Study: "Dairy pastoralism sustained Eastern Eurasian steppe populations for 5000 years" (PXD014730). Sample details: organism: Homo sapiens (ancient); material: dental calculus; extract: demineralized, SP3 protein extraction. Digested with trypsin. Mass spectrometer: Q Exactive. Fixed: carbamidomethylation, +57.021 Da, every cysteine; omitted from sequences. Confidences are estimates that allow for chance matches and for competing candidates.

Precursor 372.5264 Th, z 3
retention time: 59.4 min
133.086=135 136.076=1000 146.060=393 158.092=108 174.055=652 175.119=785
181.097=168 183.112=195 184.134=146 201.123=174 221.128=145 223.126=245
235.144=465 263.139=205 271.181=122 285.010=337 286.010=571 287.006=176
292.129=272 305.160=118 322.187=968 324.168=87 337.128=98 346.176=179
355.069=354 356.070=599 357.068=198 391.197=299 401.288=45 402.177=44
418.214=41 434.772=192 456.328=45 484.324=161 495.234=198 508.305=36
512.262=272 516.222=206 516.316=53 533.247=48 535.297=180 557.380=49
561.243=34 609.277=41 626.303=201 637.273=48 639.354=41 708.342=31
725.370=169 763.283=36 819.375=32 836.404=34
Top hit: VYQVNW[+3.9949]FR
Conf.: 90%
Modifications: oxidation to kynurenine on W6
Chemical formula: C53H74N14O13
Monoisotopic mass: 1114.5560 Da
Precursor error: +1.2 ppm
Matched intensity: 45%
Bonds covered: 6 of 7
Neutral mass: 1114.557 Da
Peaks accounted for: 175.119 = y1 +R; 322.187 = y2 +F; 512.262 = y3 +W[+3.9949]; 626.303 = y4 +N; 725.370 = y5 +V; 263.139 = b2 +VY; 391.197 = b3 +Q; 158.092 = y1-NH3; 305.160 = y2-NH3; 495.234 = y3-NH3; 609.277 = y4-NH3; 708.342 = y5-NH3; 836.404 = y6-NH3; 235.144 = a2; 292.129 = int(YQ); 136.076 = immonium Y